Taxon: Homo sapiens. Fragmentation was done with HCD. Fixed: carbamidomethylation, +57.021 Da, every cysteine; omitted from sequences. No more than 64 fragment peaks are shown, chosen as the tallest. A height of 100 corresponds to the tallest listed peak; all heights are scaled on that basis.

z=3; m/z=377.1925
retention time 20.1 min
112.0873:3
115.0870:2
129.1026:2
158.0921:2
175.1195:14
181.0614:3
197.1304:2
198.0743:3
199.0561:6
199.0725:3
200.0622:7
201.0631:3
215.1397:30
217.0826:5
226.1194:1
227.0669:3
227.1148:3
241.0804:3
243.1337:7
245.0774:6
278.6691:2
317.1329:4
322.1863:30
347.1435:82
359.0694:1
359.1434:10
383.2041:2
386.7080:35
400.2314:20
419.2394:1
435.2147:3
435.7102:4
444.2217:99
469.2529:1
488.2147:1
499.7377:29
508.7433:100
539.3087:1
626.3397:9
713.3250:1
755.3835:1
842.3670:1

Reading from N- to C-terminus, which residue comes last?
Arginine, symbol R.

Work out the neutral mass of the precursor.
Neutral mass: 1128.556 Da; formula: (m/z − 1.00728) × 3.

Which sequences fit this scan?
1) LEDESRPQR - 0.99

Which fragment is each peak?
{"y8²⁺": 508.7433, "y7²⁺": 444.2217, "y6²⁺": 386.7080, "y5²⁺": 322.1863, "a2": 215.1397, "y8-H2O²⁺": 499.7377, "y3": 400.2314, "y1": 175.1195, "y5-NH3": 626.3397, "b2": 243.1337, "internal-ED": 245.0774, "internal-ES": 217.0826, "y7-NH3²⁺": 435.7102, "internal-ES-H2O": 199.0725, "internal-ED-H2O": 227.0669, "y7-H2O²⁺": 435.2147, "imm(R-NH3)": 112.0873, "y4²⁺": 278.6691, "y1-NH3": 158.0921, "y3-NH3": 383.2041, "y4-NH3": 539.3087, "internal-PQ": 226.1194, "internal-DESR": 488.2147, "internal-SRPQ": 469.2529, "y6-NH3": 755.3835}

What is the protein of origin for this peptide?
RNA-binding protein FXR2 (FXR2, P51116), residues 576 to 584.